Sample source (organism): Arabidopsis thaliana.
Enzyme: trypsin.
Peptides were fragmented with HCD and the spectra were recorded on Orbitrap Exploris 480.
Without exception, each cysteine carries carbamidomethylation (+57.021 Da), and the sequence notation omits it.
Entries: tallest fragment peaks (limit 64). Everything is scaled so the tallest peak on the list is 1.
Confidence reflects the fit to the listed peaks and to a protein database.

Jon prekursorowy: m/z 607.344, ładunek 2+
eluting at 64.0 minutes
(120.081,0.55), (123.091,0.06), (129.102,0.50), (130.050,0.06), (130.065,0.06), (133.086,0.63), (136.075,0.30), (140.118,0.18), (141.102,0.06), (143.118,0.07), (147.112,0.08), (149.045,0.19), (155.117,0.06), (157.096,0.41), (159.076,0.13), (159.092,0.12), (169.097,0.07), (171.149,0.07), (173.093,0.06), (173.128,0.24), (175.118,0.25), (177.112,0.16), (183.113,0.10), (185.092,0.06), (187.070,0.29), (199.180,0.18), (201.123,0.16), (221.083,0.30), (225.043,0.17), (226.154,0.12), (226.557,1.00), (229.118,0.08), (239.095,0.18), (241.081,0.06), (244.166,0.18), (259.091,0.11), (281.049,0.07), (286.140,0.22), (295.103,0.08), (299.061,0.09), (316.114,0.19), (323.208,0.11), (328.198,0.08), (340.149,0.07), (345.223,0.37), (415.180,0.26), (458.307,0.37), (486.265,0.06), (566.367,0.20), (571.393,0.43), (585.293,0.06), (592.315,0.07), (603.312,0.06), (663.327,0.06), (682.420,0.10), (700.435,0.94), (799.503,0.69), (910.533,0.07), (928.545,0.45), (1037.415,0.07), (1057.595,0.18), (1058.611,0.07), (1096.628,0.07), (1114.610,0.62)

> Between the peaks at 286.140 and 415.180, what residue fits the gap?
Measured gap 129.040 versus residue mass 129.043: a match to glutamate (E).

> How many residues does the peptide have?
Residue count: 11.

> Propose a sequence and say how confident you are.
VGEEVEILGLR - near certain

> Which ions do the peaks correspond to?
129.102 is a2; 157.096 is b2; 159.076 is int(GE-CO); 175.118 is y1; 187.070 is int(GE); 201.123 is int(EV-CO); 229.118 is int(EV); 241.081 is int(EE-H2O); 259.091 is int(EE); 286.140 is b3; 316.114 is int(GEE); 328.198 is y3-NH3; 345.223 is y3; 415.180 is b4; 458.307 is y4; 571.393 is y5; 682.420 is y6-H2O; 700.435 is y6; 799.503 is y7; 910.533 is y8-H2O; 928.545 is y8; 1057.595 is y9; 1114.610 is y10

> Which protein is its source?
Elongation factor Tu, mitochondrial (TUFA, Q9ZT91), residues 296 to 306; number of other genes with the same peptide: 3.

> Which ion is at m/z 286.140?
m/z 286.140 is identified as b3, representing the first 3 residues (VGE), charge 1+.

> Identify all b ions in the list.
b2, b3 and b4.

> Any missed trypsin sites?
Zero missed sites.